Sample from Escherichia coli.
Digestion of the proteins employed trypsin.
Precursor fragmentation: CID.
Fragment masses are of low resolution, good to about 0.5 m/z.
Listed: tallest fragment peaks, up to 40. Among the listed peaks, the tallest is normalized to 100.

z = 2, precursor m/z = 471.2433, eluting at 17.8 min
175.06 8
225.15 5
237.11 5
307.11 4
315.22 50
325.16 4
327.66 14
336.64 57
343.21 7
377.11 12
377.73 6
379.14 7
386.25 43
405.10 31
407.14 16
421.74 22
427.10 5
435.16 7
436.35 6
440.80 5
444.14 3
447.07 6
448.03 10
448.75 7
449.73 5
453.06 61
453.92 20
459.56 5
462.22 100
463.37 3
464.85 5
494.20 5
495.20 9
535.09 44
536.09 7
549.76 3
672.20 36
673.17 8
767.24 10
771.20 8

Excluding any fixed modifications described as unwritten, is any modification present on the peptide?
No reportable modification.

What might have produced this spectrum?
#1 VAVHSSADR (confidence 0.99)

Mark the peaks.
175.06 y1, 448.03 y4, 535.09 y5, 672.20 y6, 336.64 y6²⁺, 771.20 y7, 386.25 y7²⁺, 421.74 y8²⁺, 407.14 b4, 494.20 b5, 767.24 b8, 327.66 y6-H2O²⁺, 377.11 y7-H2O²⁺, 379.14 a4, 462.22 p-H2O²⁺, 536.09 y5 M+1, 673.17 y6 M+1

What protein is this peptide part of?
Biotin carboxylase (accC, Q8X9B6), residues 29 to 37.

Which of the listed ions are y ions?
y1, y4, y5, y6, y7 and y8.